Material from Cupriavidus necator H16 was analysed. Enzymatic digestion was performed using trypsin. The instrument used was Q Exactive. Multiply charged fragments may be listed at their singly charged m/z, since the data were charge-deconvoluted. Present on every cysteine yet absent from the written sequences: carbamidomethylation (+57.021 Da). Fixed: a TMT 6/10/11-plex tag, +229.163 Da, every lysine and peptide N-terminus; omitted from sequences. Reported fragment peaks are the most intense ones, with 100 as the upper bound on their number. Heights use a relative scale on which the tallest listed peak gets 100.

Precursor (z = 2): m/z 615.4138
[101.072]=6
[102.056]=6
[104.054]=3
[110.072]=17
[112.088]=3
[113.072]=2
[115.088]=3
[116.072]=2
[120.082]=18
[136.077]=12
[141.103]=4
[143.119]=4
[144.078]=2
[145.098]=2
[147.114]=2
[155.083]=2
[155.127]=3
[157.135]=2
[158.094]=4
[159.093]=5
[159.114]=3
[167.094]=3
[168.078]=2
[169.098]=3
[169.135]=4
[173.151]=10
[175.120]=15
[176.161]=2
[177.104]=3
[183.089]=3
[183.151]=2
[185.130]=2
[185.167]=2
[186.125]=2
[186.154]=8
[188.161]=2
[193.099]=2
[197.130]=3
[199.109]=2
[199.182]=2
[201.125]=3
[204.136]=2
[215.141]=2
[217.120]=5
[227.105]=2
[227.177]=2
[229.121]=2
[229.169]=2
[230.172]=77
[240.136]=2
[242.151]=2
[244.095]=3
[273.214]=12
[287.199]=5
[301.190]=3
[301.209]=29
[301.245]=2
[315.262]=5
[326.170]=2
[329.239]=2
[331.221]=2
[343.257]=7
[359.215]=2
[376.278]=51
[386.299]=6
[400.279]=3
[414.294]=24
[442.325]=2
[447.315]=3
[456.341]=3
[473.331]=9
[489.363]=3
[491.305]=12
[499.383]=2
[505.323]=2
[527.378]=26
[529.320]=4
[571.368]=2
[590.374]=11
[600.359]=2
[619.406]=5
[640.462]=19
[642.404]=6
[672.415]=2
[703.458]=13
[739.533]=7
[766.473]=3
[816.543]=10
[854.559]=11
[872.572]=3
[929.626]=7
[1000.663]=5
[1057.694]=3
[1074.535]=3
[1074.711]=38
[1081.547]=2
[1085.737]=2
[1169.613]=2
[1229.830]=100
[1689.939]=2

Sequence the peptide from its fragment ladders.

The precursor, m/z 615.4138 with charge state 2+, has neutral mass 1228.813 Da.

y series read C-terminus first; origin at water plus a proton (19.018):
y1 376.278: +357.260 = K(+229.16)
y2 491.305: +115.027 = D
y3 590.374: +99.069 = V
y4 703.458: +113.084 = L/I
y5 816.543: +113.085 = L/I
y6 929.626: +113.083 = L/I
Remainder from the last y ion to MH+: 300.19 = A with the terminal +229.16

b-ion series, N-terminus onward, starting at 1.007 (a proton):
b1 301.209: +300.202 = A with the terminal +229.16
b2 414.294: +113.085 = L/I
b3 527.378: +113.084 = L/I
b4 640.462: +113.084 = L/I
b5 739.533: +99.071 = V
b6 854.559: +115.026 = D
(MH+ - H2O) less the final b ion: 357.25 = K(+229.16)

The matched peptide is ALLLVDK, calculated mass 1228.816 Da. Telling L from I takes more than these masses.

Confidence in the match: confident
Fragment annotation:
- tag ion, 230.172
- a1, 273.214
- b1, 301.209
- y1, 376.278
- a2, 386.299
- b2, 414.294
- y2, 491.305
- a3, 499.383
- b3, 527.378
- y3, 590.374
- b4, 640.462
- y4, 703.458
- b5, 739.533
- y5, 816.543
- b6, 854.559
- y6, 929.626
- p, 1229.830